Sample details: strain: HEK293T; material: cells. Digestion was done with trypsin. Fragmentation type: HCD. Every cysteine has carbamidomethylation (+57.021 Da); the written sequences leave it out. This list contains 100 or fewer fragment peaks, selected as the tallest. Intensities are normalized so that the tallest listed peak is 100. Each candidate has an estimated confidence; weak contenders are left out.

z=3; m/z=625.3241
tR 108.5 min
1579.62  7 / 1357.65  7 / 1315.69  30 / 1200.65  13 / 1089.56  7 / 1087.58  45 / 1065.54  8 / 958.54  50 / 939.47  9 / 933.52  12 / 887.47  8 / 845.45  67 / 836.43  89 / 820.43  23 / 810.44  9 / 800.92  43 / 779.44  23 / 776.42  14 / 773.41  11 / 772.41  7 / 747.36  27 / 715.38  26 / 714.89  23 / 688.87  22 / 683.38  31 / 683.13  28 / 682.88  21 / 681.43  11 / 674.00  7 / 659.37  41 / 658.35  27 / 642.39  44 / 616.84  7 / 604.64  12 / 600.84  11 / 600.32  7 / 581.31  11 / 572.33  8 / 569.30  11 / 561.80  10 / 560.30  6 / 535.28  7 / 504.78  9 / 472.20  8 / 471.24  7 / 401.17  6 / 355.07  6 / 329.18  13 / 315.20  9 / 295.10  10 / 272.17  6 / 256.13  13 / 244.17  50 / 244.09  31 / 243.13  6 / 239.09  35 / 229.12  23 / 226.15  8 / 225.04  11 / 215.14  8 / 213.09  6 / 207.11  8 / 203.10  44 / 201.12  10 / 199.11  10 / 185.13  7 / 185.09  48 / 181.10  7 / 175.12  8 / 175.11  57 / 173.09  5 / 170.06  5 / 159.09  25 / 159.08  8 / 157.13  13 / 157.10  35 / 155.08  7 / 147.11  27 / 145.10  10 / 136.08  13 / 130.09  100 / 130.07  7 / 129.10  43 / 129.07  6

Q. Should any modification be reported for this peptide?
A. No, there is none to report.

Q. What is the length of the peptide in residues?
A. Residues: 17.

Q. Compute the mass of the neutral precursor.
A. Computed: 1872.950 Da. Method: (m/z − 1.00728) × 3.

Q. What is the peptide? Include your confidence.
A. TTAGDIDIELWSKEAPK
Confidence in the match: secure

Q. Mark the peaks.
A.
147.11 y1
244.17 y2
315.20 y3
572.33 y5
659.37 y6
845.45 y7
958.54 y8
1087.58 y9
1200.65 y10
600.84 y10++
1315.69 y11
658.35 y11++
714.89 y12++
772.41 y13++
800.92 y14++
836.43 y15++
203.10 b2
129.10 y1-H2O
130.09 y1-NH3
226.15 y2-H2O
535.28 y9-H2O++
185.09 b2-H2O
256.13 b3-H2O
175.11 a2
129.07 int(AG)
145.10 int(TA-CO)
155.08 int(TA-H2O)
173.09 int(TA)
201.12 int(DI-CO)
215.14 int(IE-CO)
229.12 int(DI)
243.13 int(IE)
244.09 int(AGD)
329.18 int(KEA)
401.17 int(GDID)
159.09 imm(W)

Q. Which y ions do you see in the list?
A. y1, y2, y3, y5, y6, y7, y8, y9, y10, y11, y12, y13, y14 and y15.

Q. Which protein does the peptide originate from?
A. Spliceosome-associated protein CWC27 homolog (CWC27, Q6UX04), residues 19 to 35.